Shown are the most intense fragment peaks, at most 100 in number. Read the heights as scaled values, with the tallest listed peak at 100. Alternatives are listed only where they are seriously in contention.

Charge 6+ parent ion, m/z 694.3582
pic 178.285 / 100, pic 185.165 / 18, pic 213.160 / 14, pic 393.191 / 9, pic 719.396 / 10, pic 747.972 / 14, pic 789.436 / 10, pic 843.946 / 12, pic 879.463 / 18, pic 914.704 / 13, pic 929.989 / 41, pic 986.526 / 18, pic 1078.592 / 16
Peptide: IVSEFGRDANDTGSTEVQVALLTAQINHLQGHFAEHKK (weak)
Observed mass: 4160.106 Da
Explained peaks:
y16++ 929.989
y15++ 879.463
y17++ 986.526
a2 185.165
y19++ 1078.592
b2 213.160
y14++ 843.946
y19+++ 719.396

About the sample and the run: The sample was prepared from Escherichia coli. The study develops and validates false-discovery-rate estimation for protein-protein interactions identified by crosslinking mass spectrometry in E. coli. In this dataset, complexes affinity-purified from E. coli K12 strains with endogenously SPA-tagged RpoB, NusG or YacL were crosslinked with the photoactivatable crosslinker sulfo-SDA. Crosslinked peptides were separated by size exclusion and acquired per fraction in duplicate injections to map the binding site of YacL on RNA polymerase. Sample conditions: run type: fraction series; strain: K12; material: affinity pull-down eluate from cell lysate; genotype: SPA-tagged yacL; treatment: anti-FLAG pull-down, bait YacL; extract: sulfo-SDA crosslinked tryptic peptides, peptide size exclusion fraction; fraction: SEC fraction 05. Proteins were digested with trypsin. MS instrument: Orbitrap Fusion Lumos.